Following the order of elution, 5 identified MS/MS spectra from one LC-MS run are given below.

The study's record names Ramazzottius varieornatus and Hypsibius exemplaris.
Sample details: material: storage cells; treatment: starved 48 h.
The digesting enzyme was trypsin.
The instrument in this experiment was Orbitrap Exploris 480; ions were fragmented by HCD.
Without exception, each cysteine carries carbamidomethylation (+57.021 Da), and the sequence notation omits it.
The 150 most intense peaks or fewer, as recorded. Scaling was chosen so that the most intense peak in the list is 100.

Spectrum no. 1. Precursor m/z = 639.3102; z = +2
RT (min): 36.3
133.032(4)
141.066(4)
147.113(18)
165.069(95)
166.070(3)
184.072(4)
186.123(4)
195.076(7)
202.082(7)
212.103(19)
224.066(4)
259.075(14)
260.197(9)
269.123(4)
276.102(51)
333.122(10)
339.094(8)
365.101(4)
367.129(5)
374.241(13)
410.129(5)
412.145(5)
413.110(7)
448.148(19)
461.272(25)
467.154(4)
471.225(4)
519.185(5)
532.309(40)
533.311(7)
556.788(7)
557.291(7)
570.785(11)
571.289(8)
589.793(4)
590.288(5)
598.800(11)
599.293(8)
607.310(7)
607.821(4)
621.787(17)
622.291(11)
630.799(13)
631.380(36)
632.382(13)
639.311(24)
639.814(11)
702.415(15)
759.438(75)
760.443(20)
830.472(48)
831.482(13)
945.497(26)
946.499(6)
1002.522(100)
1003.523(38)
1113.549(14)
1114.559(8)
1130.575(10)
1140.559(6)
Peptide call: M(ox)QGDAGAVASNIK (very high, 99%)
Monoisotopic mass: 1276.6082 Da | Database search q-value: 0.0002 | From protein: Peptide-N-glycosidase F N-terminal domain-containing protein (RvY_01302, A0A1D1UFU2)
Peak assignments:
147.113,y1
184.072,internal-SN-H2O
202.082,internal-SN
212.103,b2-CH4SO
259.075,b2-NH3
260.197,y2
269.123,b3-CH4SO
276.102,b2
333.122,b3
374.241,y3
448.148,b4
461.272,y4
519.185,b5
532.309,y5
533.311,y5 iso1
556.788,y12-H2O 2+
557.291,y12-H2O 2+ iso1
607.310,precursor-CH4SO 2+
630.799,precursor-NH3 2+
631.380,y6
632.382,y6 iso1
639.311,precursor 2+
639.814,precursor 2+ iso1
702.415,y7
759.438,y8
760.443,y8 iso1
830.472,y9
831.482,y9 iso1
945.497,y10
946.499,y10 iso1
1002.522,y11
1003.523,y11 iso1
1113.549,y12-NH3
1114.559,y12-NH3 iso1
1130.575,y12

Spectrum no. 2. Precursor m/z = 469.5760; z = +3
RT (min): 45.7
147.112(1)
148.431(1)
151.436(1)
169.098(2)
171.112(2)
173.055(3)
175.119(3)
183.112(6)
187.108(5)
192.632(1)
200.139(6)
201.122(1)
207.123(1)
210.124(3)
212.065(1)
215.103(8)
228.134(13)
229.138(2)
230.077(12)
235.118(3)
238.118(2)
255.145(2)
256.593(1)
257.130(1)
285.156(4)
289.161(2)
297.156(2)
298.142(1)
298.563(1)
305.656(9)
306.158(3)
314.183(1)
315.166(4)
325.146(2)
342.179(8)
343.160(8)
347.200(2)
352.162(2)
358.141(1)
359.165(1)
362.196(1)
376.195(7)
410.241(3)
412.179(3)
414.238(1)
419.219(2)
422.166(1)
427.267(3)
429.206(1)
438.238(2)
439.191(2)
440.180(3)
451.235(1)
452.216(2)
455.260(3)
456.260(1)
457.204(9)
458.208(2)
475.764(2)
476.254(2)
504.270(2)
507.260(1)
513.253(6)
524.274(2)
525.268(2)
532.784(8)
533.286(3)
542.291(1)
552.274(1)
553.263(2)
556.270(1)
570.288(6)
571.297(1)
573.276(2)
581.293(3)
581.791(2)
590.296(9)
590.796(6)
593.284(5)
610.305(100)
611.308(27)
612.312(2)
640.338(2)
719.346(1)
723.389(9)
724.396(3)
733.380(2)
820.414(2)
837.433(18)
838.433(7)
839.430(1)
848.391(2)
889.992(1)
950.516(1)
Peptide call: GAVDGGLNIPHSNR (very high, 99%)
Monoisotopic mass: 1405.7062 Da | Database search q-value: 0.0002
Peak assignments:
171.112,internal-AV
173.055,internal-DG
175.119,y1
187.108,internal-VD-CO
200.139,a3
207.123,internal-PH-CO
210.124,b3-H2O
215.103,internal-VD
228.134,b3
229.138,b3 iso1
230.077,internal-DGG
235.118,internal-PH
257.130,y4 2+
285.156,internal-GLN
289.161,y2
305.656,y5 2+
306.158,y5 2+ iso1
315.166,a4
325.146,b4-H2O
342.179,internal-GGLN
343.160,b4
359.165,y3-NH3
362.196,y6 2+
376.195,y3
419.219,y7 2+
429.206,a6
439.191,b6-H2O
457.204,b6
458.208,b6 iso1
475.764,y8 2+
504.270,y9 2+
507.260,b11-H2O 2+
513.253,y4
524.274,y10-NH3 2+
532.784,y10 2+
533.286,y10 2+ iso1
542.291,a7
552.274,b7-H2O
570.288,b7
571.297,b7 iso1
581.293,y11-H2O 2+
581.791,y11-H2O 2+ iso1
590.296,y11 2+
590.796,y11 2+ iso1
593.284,y5-NH3
610.305,y5
611.308,y5 iso1
612.312,y5 iso2
723.389,y6
724.396,y6 iso1
820.414,y7-NH3
837.433,y7
838.433,y7 iso1
839.430,y7 iso2
950.516,y8

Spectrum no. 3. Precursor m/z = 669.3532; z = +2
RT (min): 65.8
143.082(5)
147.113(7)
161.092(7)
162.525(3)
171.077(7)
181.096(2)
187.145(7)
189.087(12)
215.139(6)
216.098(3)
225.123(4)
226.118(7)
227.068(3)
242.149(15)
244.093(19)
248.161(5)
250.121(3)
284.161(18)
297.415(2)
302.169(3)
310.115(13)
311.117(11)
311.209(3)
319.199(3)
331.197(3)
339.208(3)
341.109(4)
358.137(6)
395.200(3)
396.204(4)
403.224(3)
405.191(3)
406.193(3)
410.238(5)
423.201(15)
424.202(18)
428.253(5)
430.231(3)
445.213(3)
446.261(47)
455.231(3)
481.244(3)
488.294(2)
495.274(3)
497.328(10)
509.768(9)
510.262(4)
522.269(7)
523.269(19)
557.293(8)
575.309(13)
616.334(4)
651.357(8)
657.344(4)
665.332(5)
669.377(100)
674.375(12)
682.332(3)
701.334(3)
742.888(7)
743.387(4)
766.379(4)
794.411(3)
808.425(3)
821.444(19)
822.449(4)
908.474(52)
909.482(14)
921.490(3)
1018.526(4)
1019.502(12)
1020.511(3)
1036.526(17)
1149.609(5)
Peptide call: STLQSFVEPTTK (very high, 99%)
Monoisotopic mass: 1336.6874 Da | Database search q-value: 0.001 | From protein: Very long-chain specific acyl-CoA dehydrogenase, mitochondrial (RvY_00377-1, A0A1D1UJX8)
Peak assignments:
147.113,y1
161.092,a2
171.077,b2-H2O
187.145,internal-TL-CO
189.087,b2
215.139,internal-TL
216.098,internal-QS
242.149,internal-LQ
248.161,y2
284.161,b3-H2O
302.169,b3
331.197,y3-H2O
428.253,y4-H2O
430.231,b4
446.261,y4
509.768,y9-H2O 2+
510.262,y9-NH3 2+
557.293,y5-H2O
575.309,y5
657.344,y6-NH3
674.375,y6
821.444,y7
822.449,y7 iso1
908.474,y8
909.482,y8 iso1
1018.526,y9-H2O
1019.502,y9-NH3
1020.511,y9-NH3 iso1
1036.526,y9
1149.609,y10

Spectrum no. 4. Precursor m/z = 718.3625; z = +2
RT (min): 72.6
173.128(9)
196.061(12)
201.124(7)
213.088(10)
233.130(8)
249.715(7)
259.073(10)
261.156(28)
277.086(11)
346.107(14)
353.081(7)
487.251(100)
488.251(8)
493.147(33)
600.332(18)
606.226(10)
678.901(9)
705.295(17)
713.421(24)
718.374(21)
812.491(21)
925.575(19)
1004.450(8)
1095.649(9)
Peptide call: EM(ox)SM(ox)LVLLPENK (very high, 99%)
Monoisotopic mass: 1434.7098 Da | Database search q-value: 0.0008 | From protein: Serpin domain-containing protein (RvY_01056-1, A0A1D1UL25)
Peak assignments:
213.088,b2-CH4SO
259.073,b2-H2O
261.156,y2
277.086,b2
346.107,b3-H2O
487.251,y4
488.251,y4 iso1
493.147,b4-H2O
600.332,y5
606.226,b5-H2O
705.295,b6-H2O
713.421,y6
812.491,y7
925.575,y8
1095.649,y10-CH4SO

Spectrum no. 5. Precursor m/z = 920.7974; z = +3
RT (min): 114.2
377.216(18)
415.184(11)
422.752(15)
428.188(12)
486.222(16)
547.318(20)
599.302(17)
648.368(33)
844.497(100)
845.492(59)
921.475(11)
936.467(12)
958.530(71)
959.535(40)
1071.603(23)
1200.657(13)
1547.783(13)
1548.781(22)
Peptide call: ADLDALTTAQNVSMEEINPVTGLTTR (high, 90%)
Monoisotopic mass: 2759.3647 Da | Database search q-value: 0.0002 | From protein: Globin domain-containing protein (RvY_16351, A0A1D1VZ19)
Peak assignments:
377.216,y3
415.184,b4
422.752,y8 2+
486.222,b5
547.318,y5
599.302,b6
648.368,y6
844.497,y8
936.467,y17-NH3 2+
958.530,y9
959.535,y9 iso1
1071.603,y10
1200.657,y11
1547.783,y14
1548.781,y14 iso1